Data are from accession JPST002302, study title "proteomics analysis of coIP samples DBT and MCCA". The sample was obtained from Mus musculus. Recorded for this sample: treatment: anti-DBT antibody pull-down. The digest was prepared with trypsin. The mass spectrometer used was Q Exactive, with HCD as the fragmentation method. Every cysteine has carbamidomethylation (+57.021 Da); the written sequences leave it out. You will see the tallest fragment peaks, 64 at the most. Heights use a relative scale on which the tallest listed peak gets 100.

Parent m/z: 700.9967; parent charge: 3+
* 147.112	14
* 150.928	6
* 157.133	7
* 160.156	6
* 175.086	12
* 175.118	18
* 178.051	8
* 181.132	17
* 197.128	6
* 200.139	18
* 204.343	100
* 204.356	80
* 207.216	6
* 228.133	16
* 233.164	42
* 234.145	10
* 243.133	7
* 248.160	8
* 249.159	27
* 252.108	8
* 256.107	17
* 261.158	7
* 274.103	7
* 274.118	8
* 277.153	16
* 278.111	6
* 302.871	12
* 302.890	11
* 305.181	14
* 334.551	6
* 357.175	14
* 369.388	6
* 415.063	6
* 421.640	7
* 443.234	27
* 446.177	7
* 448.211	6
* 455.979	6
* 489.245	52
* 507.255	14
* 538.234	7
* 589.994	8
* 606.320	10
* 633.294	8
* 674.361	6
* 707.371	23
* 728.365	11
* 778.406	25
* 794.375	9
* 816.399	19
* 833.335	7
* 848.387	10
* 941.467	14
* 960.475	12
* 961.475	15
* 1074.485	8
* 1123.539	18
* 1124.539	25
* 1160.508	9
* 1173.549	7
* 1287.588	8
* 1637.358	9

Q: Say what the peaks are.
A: 147.112: y1 | 234.145: y2 | 305.181: y3 | 507.255: y4 | 606.320: y5 | 707.371: y6 | 778.406: y7 | 941.467: y8 | 261.158: b2 | 1160.508: b10 | 489.245: y4-H2O | 233.164: a2

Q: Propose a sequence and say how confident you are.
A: LFTAHNNM[Oxidation]TNYATVW[Oxidation]ASK
Posterior probability: 90%

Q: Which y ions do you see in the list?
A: y1, y2, y3, y4, y5, y6, y7 and y8.